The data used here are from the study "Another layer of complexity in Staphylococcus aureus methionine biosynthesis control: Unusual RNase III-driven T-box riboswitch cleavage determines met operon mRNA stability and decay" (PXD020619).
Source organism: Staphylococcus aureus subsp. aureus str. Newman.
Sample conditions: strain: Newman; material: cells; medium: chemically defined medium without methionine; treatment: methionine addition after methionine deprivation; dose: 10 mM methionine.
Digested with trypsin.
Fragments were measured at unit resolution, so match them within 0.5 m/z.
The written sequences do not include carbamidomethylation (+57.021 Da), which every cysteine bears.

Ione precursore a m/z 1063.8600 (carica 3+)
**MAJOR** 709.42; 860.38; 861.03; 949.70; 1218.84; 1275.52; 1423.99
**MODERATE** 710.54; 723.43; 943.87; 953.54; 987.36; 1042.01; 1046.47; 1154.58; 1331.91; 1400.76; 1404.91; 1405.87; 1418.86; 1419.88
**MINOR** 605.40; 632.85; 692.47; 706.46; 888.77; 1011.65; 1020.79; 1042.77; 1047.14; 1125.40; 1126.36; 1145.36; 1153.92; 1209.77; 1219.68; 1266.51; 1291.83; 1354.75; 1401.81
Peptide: ETLPSIIEGTNESVPQDDTQATFASNIRR (0.90)
Formula: C134H217N39O51
Bond coverage: 10 of 28
Stretches of unproven order: E1-T2, P4-S5, T10-E12, S13-V14, P15-D18, T19-R29
What each peak is: y11 2+ = 632.85; y15 2+ = 860.38; y17 2+ = 953.54; y20 2+ = 1125.40; y21 2+ = 1153.92; y22 2+ = 1218.84; y23 2+ = 1275.52; y24 2+ = 1331.91; y26 2+ = 1423.99; y26 3+ = 949.70; y27 3+ = 987.36; y22-H2O 2+ = 1209.77; b13-NH3 = 1354.75